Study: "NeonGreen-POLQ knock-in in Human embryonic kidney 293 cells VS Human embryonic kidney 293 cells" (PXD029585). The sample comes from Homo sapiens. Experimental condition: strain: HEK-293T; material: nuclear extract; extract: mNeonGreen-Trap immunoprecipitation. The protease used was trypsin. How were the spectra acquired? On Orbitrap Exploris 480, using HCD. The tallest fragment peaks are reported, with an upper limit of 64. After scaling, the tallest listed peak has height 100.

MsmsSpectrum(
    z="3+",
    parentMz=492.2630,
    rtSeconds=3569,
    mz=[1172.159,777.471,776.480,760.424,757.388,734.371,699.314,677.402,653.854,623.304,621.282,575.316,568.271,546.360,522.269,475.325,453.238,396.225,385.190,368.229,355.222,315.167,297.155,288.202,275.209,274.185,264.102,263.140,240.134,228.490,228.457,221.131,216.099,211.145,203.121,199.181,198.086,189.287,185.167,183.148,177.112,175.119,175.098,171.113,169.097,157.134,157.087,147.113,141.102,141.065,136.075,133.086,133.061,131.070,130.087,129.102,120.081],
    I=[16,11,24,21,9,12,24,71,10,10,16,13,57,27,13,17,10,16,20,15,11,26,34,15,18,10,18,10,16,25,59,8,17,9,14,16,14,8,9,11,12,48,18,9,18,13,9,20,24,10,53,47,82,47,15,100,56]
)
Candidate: PAAGVGDMVMATVKK
Assignment confidence: almost certain
Also possible: none close
Modifications: none | Formula: C63H111N17O19S2 | Theoretical neutral mass: 1473.7684 Da | Backbone bonds with an ion: 12 of 14 | Organism: Homo sapiens | Termini: one end was not made by the enzyme | Order not fixed by the main ion series: P1-A2, T12-V13
Peak labels: y1-H2O+ = 129.102; y6+ = 677.402; b7+ = 568.271; b4+ = 297.155; y5+ = 546.360; y7+ = 776.480; b8+ = 699.314; a2+ = 141.102; y1+ = 147.113; b2+ = 169.097; y2+ = 275.209; y4+ = 475.325; b5+ = 396.225; b3+ = 240.134; a5+ = 368.229; y1-NH3+ = 130.087; b6+ = 453.238; y13++ = 653.854